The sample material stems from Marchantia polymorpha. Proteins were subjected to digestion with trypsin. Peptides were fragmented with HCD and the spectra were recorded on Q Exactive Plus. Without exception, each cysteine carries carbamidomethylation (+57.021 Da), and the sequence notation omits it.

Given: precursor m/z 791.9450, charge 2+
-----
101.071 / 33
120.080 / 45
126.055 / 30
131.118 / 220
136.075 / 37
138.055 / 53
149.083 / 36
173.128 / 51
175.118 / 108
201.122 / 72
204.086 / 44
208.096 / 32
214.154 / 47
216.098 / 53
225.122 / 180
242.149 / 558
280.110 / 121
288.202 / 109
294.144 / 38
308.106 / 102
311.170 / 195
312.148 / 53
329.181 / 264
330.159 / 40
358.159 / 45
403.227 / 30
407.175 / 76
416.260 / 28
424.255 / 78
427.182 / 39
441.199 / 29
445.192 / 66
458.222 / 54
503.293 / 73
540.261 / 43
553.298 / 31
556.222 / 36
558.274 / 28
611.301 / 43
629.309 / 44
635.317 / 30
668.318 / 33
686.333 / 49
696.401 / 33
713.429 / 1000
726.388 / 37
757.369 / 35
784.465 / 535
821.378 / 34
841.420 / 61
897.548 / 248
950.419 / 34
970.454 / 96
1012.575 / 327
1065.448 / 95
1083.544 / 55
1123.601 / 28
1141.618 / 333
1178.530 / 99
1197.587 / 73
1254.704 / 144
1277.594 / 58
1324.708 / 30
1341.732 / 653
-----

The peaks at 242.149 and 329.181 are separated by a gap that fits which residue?
Gap of 87.032 observed, consistent with residue mass 87.032 for serine (S).

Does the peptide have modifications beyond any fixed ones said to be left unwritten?
No reportable modification.

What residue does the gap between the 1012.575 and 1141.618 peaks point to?
Peak-to-peak difference 129.043; matches glutamate (E), residue mass 129.043.

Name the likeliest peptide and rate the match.
IQSLEDLAPLSQLR (confident)

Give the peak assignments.
101.071: Imm-Q
173.128: internal SL-CO
175.118: y1
201.122: internal SL
214.154: a2
216.098: internal QS
225.122: b2-NH3
242.149: b2
288.202: y2
311.170: b3-H2O
329.181: b3
358.159: internal LED
416.260: y3
424.255: b4-H2O
445.192: internal SLED
458.222: internal QSLE
503.293: y4
553.298: b5-H2O
668.318: b6-H2O
686.333: b6
696.401: y6-NH3
713.429: y6
726.388: y13-H2O++
784.465: y7
897.548: y8
1012.575: y9
1123.601: y10-H2O
1141.618: y10
1254.704: y11
1324.708: y12-NH3
1341.732: y12
Further peaks fit a co-eluting peptide: CFVLDEADEMLSR, 2+, precursor 792.86. Ions: b2 308.106, b3 407.175, y5 635.317, y7 821.378, y8 950.419, y9 1065.448, y10 1178.530, y11 1277.594